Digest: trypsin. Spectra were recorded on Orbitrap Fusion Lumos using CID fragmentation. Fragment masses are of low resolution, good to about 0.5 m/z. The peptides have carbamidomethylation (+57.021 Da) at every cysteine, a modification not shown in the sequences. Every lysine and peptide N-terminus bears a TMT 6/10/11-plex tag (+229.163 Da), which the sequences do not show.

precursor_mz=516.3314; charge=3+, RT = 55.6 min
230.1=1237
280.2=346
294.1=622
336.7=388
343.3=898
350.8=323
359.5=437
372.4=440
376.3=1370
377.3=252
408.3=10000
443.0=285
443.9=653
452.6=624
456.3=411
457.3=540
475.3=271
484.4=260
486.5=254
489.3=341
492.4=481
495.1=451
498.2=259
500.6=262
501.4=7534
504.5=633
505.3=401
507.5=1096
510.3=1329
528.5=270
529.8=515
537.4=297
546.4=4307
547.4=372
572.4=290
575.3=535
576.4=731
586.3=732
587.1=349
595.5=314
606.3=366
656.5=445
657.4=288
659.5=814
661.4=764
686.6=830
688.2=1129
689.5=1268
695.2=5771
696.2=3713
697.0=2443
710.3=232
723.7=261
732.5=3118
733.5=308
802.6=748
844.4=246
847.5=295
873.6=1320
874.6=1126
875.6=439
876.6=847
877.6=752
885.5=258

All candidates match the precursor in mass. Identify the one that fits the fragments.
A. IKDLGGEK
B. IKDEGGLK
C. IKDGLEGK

Choice B (IKDEGGLK).

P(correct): 95%
Fragment annotation:
376.3 y1 +K
489.3 y2 +L
546.4 y3 +G
732.5 y5 +EG
847.5 y6 +D
343.3 b1 +I
408.3 b3 2+ +KD
501.4 b5 2+ +EG
510.3 prec-H2O 3+
377.3 y1 M+1
547.4 y3 M+1
733.5 y5 M+1